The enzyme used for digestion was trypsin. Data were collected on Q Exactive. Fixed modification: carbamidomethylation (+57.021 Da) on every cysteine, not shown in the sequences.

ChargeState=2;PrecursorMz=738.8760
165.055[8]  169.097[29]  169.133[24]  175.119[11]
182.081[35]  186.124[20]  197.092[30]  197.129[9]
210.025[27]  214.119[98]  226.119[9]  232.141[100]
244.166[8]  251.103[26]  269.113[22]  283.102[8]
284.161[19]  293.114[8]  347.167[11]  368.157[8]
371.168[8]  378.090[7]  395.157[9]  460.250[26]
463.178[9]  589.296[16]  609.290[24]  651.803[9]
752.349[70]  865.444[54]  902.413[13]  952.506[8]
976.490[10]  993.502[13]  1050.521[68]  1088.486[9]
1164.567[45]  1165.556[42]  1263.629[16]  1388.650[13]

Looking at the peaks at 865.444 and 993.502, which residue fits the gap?
Gap 128.058: glutamine (Q), residue mass 128.059.

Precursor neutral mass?
Mass (neutral) 1475.737 Da, computed as (m/z − 1.00728) × 2.

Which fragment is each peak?
y1 +R: 175.119
y2 +G: 232.141
y3 +D: 347.167
y4 +L: 460.250
y5 +E: 589.296
y6 +Y: 752.349
y7 +L: 865.444
y8 +Q: 993.502
y9 +G: 1050.521
y10 +N: 1164.567
y11 +V: 1263.629
b2 +VN: 214.119
b2-NH3: 197.092
a2: 186.124
int(YE): 293.114

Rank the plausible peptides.
VNVNGQLYELDGR
Reliability: confident, 99%
Other possibilities: none close

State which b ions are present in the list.
b2.